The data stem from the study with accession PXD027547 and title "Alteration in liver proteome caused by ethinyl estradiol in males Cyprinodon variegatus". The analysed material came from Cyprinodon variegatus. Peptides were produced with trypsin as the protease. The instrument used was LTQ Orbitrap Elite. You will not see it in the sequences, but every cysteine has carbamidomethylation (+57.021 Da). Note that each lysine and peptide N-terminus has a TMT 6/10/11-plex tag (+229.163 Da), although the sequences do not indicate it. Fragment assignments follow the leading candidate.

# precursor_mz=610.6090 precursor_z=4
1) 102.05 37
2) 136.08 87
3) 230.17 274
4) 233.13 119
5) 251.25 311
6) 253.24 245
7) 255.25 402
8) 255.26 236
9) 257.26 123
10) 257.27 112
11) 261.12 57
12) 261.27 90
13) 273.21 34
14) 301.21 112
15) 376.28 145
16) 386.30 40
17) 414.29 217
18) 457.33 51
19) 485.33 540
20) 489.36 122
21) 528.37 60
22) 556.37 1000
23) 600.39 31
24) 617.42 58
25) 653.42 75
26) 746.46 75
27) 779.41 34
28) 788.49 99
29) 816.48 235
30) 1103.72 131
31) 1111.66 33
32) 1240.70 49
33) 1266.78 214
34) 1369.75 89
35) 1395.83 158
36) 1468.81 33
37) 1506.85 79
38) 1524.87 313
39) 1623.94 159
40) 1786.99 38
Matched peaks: 102.05: immonium E, 136.08: immonium Y, 230.17: whole tag, 233.13: internal-PY-CO, 261.12: internal-PY, 273.21: a1+, 301.21: b1+, 376.28: y1+, 386.30: a2+, 414.29: b2+, 457.33: a3+, 485.33: b3+, 489.36: y2+, 528.37: a4+, 556.37: b4+, 600.39: y3-NH3+, 617.42: y3+, 653.42: b5+, 746.46: y4+, 779.41: internal-EEYK, 788.49: a6+, 816.48: b6+, 1103.72: y5+, 1266.78: y6+, 1395.83: y7+, 1506.85: y8-H2O+, 1524.87: y8+, 1623.94: y9+, 1786.99: y10+
Top hit: ALAAPYVEEYKEQLK - 99%
Modified residues: only the fixed ones
Molecular formula: C105[13C]12H186N21[15N]3O31
Monoisotopic mass: 2438.4029 Da
Mass error: +1.6 ppm
Bond coverage: 14 of 14
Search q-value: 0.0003
Protein: Apolipoprotein A-Ib (A0A3Q2D4Y7)
Location: 203-217
Organism: Cyprinodon variegatus
Neutral mass: 2438.407 Da
Order not shown by the fragments: none